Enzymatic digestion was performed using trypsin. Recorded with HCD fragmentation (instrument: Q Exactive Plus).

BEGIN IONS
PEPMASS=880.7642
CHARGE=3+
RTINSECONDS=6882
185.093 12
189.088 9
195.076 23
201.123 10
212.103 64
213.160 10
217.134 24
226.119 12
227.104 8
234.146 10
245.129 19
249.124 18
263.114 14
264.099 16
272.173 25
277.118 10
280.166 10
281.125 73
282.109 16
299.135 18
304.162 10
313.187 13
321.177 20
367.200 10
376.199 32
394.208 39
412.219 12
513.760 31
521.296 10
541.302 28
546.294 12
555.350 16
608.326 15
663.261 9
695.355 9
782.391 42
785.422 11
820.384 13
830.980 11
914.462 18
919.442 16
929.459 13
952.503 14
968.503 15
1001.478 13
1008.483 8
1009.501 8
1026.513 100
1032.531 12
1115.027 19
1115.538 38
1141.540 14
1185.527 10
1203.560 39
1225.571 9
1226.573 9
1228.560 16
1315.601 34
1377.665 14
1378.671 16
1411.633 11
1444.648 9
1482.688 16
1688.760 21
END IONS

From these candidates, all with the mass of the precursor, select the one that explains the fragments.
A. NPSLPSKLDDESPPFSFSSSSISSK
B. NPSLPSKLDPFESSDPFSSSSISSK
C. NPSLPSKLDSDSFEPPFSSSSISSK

The answer is B, NPSLPSKLDPFESSDPFSSSSISSK. Count of matched b and y ions: 13 for A, 19 for B and 15 for C.

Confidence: 99%
Peaks accounted for:
185.09 internal PS
195.08 b_2-NH3
201.12 internal SL
212.10 b_2
217.13 internal PF-CO
234.15 y_2
245.13 internal PF
249.12 internal FE-CO
277.12 internal FE
281.13 b_3-H2O
282.11 b_3-NH3
299.14 b_3
313.19 internal PSK
321.18 y_3
394.21 b_4-H2O
412.22 b_4
513.76 y_10(2+)
521.30 y_5
541.30 internal PSKLD
608.33 y_6
663.26 internal PFESSD
695.36 y_7
782.39 y_8
929.46 y_9
952.50 b_9
1026.51 y_10
1032.53 b_10-NH3
1115.03 y_21(2+)
1115.54 y_21(2+) M+1
1141.54 y_11
1228.56 y_12
1315.60 y_13
1444.65 y_14
1688.76 y_16